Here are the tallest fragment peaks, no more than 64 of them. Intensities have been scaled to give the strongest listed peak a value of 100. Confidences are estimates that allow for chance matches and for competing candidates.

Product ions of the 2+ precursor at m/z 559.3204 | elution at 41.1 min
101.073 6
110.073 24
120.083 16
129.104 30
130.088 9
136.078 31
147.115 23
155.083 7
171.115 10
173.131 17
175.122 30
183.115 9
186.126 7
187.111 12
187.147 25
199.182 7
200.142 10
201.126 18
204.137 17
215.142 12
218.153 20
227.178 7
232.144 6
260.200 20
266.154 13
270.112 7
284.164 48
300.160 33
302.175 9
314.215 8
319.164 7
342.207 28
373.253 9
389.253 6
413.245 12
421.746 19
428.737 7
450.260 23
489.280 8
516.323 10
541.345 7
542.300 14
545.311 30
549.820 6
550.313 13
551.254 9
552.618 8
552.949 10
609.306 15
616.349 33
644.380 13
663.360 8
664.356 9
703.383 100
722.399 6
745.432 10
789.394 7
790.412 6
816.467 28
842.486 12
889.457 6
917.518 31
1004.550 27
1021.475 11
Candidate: ISTLSAGDVVR
Reliability: secure, 99%
Next best: n/a
Modified residues: none; Precursor error: +11.0 ppm; Intensity explained: 44%; Bond coverage: 7 of 10; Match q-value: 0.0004; Residues whose order the peaks leave open: G7-V10
Fragment assignments:
m/z 173.13: a2
m/z 175.12: y1
m/z 183.12: b2-H2O
m/z 187.15: int(TL-CO)
m/z 201.13: b2
m/z 215.14: int(TL)
m/z 284.16: b3-H2O
m/z 302.18: b3
m/z 450.26: y9-H2O++
m/z 545.31: y5
m/z 550.31: prec-H2O++
m/z 616.35: y6
m/z 703.38: y7
m/z 816.47: y8
m/z 917.52: y9
m/z 1004.55: y10

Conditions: The sample: material: bacterial cells; medium: meat simulation medium; time: exponential growth phase. Proteins were subjected to digestion with trypsin. The instrument was Q Exactive HF-X, and the fragmentation method was HCD.